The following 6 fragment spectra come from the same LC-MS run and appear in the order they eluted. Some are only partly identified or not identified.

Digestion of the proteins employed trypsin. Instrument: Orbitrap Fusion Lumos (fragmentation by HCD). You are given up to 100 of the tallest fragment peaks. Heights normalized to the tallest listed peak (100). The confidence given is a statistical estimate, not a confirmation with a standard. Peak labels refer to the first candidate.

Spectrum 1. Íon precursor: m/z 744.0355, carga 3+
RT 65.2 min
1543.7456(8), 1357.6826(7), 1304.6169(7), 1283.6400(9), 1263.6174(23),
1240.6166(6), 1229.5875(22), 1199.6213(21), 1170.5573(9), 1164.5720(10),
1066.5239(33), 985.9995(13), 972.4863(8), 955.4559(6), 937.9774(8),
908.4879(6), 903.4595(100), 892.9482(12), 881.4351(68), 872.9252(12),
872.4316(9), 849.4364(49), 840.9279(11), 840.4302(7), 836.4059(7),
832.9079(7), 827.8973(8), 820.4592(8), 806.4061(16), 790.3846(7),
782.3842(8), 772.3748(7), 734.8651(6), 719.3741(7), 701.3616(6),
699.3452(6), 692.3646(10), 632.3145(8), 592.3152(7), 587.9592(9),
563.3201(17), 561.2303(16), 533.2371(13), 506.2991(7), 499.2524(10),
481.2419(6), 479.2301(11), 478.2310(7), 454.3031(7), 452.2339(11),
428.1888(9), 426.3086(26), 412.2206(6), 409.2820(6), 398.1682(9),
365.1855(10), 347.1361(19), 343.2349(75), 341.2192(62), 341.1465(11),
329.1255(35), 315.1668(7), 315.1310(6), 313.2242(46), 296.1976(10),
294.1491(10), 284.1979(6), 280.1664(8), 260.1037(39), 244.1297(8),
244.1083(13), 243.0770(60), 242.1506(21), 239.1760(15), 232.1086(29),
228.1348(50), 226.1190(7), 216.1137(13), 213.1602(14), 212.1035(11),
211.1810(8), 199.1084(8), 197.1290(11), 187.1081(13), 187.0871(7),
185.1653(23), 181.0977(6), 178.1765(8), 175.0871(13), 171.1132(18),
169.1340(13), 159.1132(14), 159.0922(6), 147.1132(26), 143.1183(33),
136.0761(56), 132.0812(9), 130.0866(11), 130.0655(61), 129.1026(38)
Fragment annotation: y1 +K 147.1132 | y3 +PV 343.2349 | y4 +Y 506.2991 | y5 +G 563.3201 | y6 +E 692.3646 | y7 +N 806.4061 | y8 +P 903.4595 | y8++ 452.2339 | y9 +Y 1066.5239 | y10 +Y 1229.5875 | y11 +K 1357.6826 | y13 +AD 1543.7456 | y13++ 772.3748 | y14++ +Q 836.4059 | y15++ +L 892.9482 | y17++ +SV 985.9995 | b2 +GW[+15.9949] 260.1037 | b3 +S 347.1361 | b10 1164.5720 | y1-H2O 129.1026 | y1-NH3 130.0866 | y14-NH3++ 827.8973 | b3-H2O 329.1255 | a2 232.1086 | internal-QAD 315.1310 | internal-ADK 315.1668 | internal-PNE 341.1465 | internal-VLQ 341.2192 | internal-PNEG 398.1682 | internal-ADKY 478.2310 | internal-PNEGY 561.2303 | immonium Y 136.0761 | immonium W 159.0922
Call: GW[+15.9949]SVLQADKYYPNEGYPVK 75%
Precursor neutral mass: 2229.085 Da

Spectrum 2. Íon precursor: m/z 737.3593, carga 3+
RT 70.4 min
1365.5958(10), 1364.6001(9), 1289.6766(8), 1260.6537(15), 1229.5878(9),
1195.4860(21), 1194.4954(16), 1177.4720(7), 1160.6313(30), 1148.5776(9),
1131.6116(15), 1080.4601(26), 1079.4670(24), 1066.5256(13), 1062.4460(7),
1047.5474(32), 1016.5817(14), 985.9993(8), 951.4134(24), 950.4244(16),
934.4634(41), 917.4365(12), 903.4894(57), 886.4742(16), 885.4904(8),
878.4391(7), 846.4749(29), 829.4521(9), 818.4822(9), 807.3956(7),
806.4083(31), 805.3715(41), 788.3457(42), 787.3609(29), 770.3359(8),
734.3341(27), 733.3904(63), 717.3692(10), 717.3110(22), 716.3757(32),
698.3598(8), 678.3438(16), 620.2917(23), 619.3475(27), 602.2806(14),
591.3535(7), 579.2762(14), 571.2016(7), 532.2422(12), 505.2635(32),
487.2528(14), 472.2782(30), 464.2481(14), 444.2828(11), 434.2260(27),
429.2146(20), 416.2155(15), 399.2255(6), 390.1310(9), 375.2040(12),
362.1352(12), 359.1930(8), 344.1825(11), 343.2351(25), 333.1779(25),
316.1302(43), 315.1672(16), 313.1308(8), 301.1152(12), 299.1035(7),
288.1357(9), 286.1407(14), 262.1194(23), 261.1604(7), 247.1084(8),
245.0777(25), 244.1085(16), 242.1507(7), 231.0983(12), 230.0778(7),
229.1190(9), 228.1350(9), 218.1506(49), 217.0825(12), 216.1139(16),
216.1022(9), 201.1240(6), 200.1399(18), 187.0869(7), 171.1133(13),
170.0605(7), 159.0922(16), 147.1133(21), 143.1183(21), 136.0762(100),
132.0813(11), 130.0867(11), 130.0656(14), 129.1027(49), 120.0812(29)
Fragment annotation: no assignments
Call: no reliable match
Precursor neutral mass: 2209.056 Da

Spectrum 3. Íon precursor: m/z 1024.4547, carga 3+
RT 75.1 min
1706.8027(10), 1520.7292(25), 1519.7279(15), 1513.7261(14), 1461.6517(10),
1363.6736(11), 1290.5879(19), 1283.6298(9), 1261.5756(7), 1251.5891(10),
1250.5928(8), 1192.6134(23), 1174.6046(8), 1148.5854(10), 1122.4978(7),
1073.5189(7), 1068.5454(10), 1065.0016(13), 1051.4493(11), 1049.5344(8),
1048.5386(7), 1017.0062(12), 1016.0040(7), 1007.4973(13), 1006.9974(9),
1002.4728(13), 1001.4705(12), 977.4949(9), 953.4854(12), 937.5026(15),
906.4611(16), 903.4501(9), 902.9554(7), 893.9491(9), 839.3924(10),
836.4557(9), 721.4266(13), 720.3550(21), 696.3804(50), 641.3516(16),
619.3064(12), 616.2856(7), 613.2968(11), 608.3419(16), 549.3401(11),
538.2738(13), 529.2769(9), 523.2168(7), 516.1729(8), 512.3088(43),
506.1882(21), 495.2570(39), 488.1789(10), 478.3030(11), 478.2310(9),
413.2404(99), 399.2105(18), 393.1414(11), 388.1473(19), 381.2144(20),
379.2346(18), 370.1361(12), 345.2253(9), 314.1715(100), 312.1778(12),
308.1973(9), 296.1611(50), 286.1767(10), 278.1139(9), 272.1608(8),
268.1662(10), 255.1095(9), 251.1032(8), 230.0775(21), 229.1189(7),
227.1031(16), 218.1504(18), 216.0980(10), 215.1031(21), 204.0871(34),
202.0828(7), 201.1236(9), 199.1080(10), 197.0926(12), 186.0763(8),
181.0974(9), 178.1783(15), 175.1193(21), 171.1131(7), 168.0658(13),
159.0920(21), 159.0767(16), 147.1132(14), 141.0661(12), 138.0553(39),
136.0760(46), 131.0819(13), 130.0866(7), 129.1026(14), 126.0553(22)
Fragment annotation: y1 +K 147.1132 | y2 +A 218.1504 | y3 +Y 381.2144 | y4 +N 495.2570 | y5 +I 608.3419 | y6 +L 721.4266 | y7 +D 836.4557 | y8 +T 937.5026 | y9 +M 1068.5454 | y11 +SQ 1283.6298 | y13 +TE 1513.7261 | y19++ 1065.0016 | b2 +GT 159.0767 | b4 +ND 388.1473 | y1-H2O 129.1026 | y1-NH3 130.0866 | y2-NH3 201.1236 | y4-NH3 478.2310 | y5-NH3++ 296.1611 | b2-H2O 141.0661 | b3-H2O 255.1095 | b4-H2O 370.1361 | a2 131.0819 | internal-NDY 393.1414 | internal-PNGN[-17.0265]HL 616.2856 | immonium Y 136.0760
Call: GTNDYYNDPNGN[-17.0265]HLTESQMTDLINYAK 25% / GTNDYYNDPN[-17.0265]GNHLTESQMTDLINYAK 25% / GTNDYYN[-17.0265]DPNGNHLTESQMTDLINYAK 15%
The fragments leave the site open.
Precursor neutral mass: 3070.342 Da

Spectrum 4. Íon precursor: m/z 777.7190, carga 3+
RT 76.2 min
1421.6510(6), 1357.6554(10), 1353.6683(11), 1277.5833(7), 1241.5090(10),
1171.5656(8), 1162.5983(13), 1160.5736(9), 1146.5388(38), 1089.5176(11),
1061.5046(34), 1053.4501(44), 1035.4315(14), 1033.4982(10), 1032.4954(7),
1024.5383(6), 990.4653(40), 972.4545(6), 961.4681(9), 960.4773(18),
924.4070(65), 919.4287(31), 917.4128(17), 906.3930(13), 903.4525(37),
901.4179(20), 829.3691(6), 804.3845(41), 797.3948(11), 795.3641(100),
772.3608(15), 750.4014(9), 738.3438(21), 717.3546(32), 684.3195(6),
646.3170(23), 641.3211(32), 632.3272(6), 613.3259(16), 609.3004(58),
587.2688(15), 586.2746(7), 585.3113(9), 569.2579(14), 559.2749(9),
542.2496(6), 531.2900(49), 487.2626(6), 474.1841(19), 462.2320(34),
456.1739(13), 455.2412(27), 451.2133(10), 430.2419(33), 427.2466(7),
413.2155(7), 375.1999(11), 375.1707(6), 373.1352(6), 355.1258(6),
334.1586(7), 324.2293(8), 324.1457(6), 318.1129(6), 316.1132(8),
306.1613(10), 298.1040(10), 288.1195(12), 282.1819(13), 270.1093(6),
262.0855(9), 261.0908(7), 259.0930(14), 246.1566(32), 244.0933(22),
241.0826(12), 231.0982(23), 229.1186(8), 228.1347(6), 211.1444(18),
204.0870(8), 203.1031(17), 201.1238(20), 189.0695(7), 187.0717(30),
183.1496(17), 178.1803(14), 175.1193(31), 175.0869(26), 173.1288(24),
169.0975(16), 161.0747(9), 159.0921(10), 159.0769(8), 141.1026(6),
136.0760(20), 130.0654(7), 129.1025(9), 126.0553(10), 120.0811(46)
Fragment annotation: y1 +R 175.1193 | y2 +A 246.1566 | y4 +PS 430.2419 | y5 +T 531.2900 | y6 +D 646.3170 | y7 +A 717.3546 | y8 +W[+15.9949] 919.4287 | y9 +A 990.4653 | y10 +A 1061.5046 | y11 +V 1160.5736 | y14 +GGM[+15.9949] 1421.6510 | b2 +TE 231.0982 | b3 +G 288.1195 | b5 +AD 474.1841 | b6 +I 587.2688 | b7 +P 684.3195 | b11 1024.5383 | b12 +M[+15.9949] 1171.5656 | y4-NH3 413.2155 | y8-H2O 901.4179 | y8-H2O++ 451.2133 | y9-H2O 972.4545 | y14-CH4SO 1357.6554 | b3-H2O 270.1093 | b5-H2O 456.1739 | b6-H2O 569.2579 | a2 203.1031 | a6 559.2749 | internal-IGG 228.1347 | internal-GAD 244.0933 | internal-GGM[+15.9949] 262.0855 | internal-IPI 324.2293 | internal-EGAD 373.1352 | internal-IGGM[+15.9949] 375.1707 | internal-PIIGGM[+15.9949] 585.3113 | immonium W 159.0921
Call: TEGADIPIIGGM[+15.9949]VAAW[+15.9949]ADTPSAR 90%
Theoretical neutral mass: 2330.1213 Da; Precursor neutral mass: 2330.135 Da

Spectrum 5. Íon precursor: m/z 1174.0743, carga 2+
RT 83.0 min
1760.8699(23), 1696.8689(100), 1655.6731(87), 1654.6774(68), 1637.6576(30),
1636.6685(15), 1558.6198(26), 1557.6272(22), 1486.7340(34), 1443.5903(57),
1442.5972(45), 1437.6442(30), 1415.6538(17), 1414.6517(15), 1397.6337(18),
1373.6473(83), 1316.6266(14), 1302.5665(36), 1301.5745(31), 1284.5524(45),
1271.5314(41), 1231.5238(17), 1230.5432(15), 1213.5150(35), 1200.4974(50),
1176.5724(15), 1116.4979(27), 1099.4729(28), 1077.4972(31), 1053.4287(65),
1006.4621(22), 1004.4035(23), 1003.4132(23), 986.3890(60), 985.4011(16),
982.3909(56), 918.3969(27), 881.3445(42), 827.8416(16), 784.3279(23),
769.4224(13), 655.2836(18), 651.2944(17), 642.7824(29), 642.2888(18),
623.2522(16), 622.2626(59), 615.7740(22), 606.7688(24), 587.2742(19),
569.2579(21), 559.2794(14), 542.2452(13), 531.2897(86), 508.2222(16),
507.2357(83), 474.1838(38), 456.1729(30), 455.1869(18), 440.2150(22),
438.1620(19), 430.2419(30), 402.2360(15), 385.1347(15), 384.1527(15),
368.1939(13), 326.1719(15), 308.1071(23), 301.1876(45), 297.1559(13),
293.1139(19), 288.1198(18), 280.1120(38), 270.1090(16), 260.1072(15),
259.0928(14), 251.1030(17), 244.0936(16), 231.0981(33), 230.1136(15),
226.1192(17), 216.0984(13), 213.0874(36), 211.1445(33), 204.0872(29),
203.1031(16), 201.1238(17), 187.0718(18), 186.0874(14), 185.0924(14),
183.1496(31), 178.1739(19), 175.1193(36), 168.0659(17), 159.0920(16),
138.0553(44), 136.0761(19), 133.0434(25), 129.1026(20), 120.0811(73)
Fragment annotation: y1 +R 175.1193 | y4 +PSA 430.2419 | y5 +T 531.2897 | y9 1006.4621 | y10 +A 1077.4972 | y11 +V 1176.5724 | y14 +GGM[+15.9949] 1437.6442 | y17 +PII 1760.8699 | b2 +TE 231.0981 | b3 +G 288.1198 | b5 +AD 474.1838 | b6 +I 587.2742 | y8-NH3 918.3969 | y13-CH4SO 1316.6266 | y14-CH4SO 1373.6473 | y15-CH4SO 1486.7340 | y17-CH4SO 1696.8689 | b2-H2O 213.0874 | b3-H2O 270.1090 | b5-H2O 456.1729 | b6-H2O 569.2579 | a2 203.1031 | immonium W 159.0920
Call: TEGADIPIIGGM[+15.9949]VAAW[+31.9898]ADTPSAR 85%
Theoretical neutral mass: 2346.1162 Da; Precursor neutral mass: 2346.134 Da

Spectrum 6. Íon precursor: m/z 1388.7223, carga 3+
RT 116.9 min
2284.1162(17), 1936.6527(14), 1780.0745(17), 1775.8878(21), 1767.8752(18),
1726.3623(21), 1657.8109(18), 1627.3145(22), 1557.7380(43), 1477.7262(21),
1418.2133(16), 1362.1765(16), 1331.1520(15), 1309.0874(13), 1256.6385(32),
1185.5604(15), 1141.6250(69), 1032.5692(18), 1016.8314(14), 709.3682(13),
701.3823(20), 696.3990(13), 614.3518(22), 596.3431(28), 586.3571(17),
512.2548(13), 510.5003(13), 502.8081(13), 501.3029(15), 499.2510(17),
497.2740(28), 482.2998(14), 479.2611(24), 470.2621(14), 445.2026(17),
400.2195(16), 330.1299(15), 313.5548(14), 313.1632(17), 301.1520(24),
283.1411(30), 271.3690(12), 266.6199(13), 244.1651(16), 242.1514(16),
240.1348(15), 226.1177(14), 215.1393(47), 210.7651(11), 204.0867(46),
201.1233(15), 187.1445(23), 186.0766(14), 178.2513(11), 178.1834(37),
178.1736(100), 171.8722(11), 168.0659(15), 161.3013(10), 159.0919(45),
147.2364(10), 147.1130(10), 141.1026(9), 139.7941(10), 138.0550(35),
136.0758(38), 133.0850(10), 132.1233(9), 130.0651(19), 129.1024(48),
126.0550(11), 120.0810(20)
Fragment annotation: y1 +K 147.1130 | y2 +P 244.1651 | y4 +EK 501.3029 | y6 +AE 701.3823 | y11 1141.6250 | y12 +N[+0.9840] 1256.6385 | y15 +GDE 1557.7380 | y26++ 1362.1765 | y33++ 1726.3623 | y34++ +V 1775.8878 | b2 +TL 215.1393 | b6 614.3518 | b35++ 1767.8752 | y1-H2O 129.1024 | y4-H2O++ 242.1514 | y9-NH3++ 470.2621 | b5-H2O 497.2740 | b6-H2O 596.3431 | b7-NH3 696.3990 | a2 187.1445 | a6 586.3571 | internal-VNS-H2O 283.1411 | internal-VNS 301.1520 | internal-AEE 330.1299 | internal-VNSV 400.2195
Call: TLVNSVVAQEAVTQ[+0.9840]IVEVGTMVTHVGDEN[+0.9840]GQAAIAEEKPK 30% / TLVNSVVAQEAVTQIVEVGTMVTHVGDEN[+0.9840]GQAAIAEEKPK selected as M+1 30% / TLVNSVVAQ[+0.9840]EAVTQIVEVGTMVTHVGDEN[+0.9840]GQAAIAEEKPK 25%
Precursor neutral mass: 4163.145 Da